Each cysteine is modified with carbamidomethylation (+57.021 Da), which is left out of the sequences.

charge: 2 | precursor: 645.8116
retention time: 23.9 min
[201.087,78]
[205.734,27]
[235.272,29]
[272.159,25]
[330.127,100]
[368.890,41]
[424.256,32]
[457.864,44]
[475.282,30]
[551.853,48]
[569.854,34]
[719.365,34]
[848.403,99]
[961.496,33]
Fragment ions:
ion	m/z
y6	719.365
y7	848.403
y8	961.496
b2	201.087
b3	330.127
ID: AEEIEEEARSK
Estimated confidence: 90%
Formula: C52H87N15O23
Theoretical neutral mass: 1289.6099 Da
Precursor mass error: -1.0 ppm
Matched intensity: 53%
Bonds covered: 4 of 10
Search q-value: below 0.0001
Protein: Global transcriptional regulator CodY (codY, A0ABM5LW92)
Organism: Bacillus atrophaeus
Order not fixed by the main ion series: A1-E2, E6-K11

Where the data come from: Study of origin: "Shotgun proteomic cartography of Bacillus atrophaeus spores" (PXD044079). The origin of the sample is Bacillus atrophaeus ATCC 9372. Sample conditions: strain: ATCC 9372; material: spores; extract: SDS-PAGE single band, trypsin digest. Digested with trypsin. The instrument in this experiment was Q Exactive HF.